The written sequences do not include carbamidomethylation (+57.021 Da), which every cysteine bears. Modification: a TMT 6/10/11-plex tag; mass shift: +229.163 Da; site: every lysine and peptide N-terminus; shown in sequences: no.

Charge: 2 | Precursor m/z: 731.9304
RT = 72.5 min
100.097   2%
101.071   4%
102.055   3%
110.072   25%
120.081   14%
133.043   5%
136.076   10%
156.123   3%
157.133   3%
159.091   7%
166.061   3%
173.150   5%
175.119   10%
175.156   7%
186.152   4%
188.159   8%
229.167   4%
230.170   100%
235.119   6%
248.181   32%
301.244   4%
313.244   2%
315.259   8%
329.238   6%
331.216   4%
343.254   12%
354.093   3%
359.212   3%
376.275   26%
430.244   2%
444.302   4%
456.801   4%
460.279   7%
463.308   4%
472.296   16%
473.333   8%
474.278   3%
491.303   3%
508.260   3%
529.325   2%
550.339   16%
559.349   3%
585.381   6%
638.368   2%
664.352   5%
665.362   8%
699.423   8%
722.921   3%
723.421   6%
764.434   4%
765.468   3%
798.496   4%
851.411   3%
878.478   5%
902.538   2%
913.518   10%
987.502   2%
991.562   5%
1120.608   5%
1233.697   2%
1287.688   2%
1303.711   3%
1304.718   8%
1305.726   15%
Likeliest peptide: LELNVDSSK
Chance of being right: 99%
Modifications: only the fixed ones
Monoisotopic mass: 1461.8445 Da
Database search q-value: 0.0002
Order not shown by the fragments: none
Annotation:
100.097   2% n/a
101.071   4% n/a
102.055   3% immonium E
110.072   25% n/a
120.081   14% n/a
133.043   5% n/a
136.076   10% n/a
156.123   3% n/a
157.133   3% n/a
159.091   7% n/a
166.061   3% n/a
173.150   5% n/a
175.119   10% n/a
175.156   7% n/a
186.152   4% n/a
188.159   8% n/a
229.167   4% n/a
230.170   100% tag ion
235.119   6% n/a
248.181   32% n/a
301.244   4% n/a
313.244   2% n/a
315.259   8% a1+
329.238   6% n/a
331.216   4% n/a
343.254   12% b1+
354.093   3% n/a
359.212   3% n/a
376.275   26% y1+
430.244   2% n/a
444.302   4% a2+
456.801   4% n/a
460.279   7% n/a
463.308   4% y2+
472.296   16% b2+
473.333   8% n/a
474.278   3% n/a
491.303   3% n/a
508.260   3% n/a
529.325   2% n/a
550.339   16% y3+
559.349   3% n/a
585.381   6% b3+
638.368   2% n/a
664.352   5% n/a
665.362   8% y4+
699.423   8% b4+
722.921   3% parent-H2O++
723.421   6% parent-NH3++
764.434   4% y5+
765.468   3% n/a
798.496   4% b5+
851.411   3% n/a
878.478   5% y6+
902.538   2% n/a
913.518   10% b6+
987.502   2% n/a
991.562   5% y7+
1120.608   5% y8+
1233.697   2% n/a
1287.688   2% n/a
1303.711   3% n/a
1304.718   8% n/a
1305.726   15% n/a

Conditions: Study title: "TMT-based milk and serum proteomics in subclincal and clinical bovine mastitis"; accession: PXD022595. Derived from Bos taurus. Naturally occurring bovine mastitis was studied by quantifying milk and serum proteome changes in healthy cows, cows with subclinical mastitis and cows with clinical mastitis. Samples from individual cows were TMT sixplex labelled together with a pooled internal standard and analysed by shotgun LC-MS/MS; these runs are the serum sets. Sample conditions: material: serum. Enzyme used for proteolysis: trypsin. Instrument for these spectra: Q Exactive.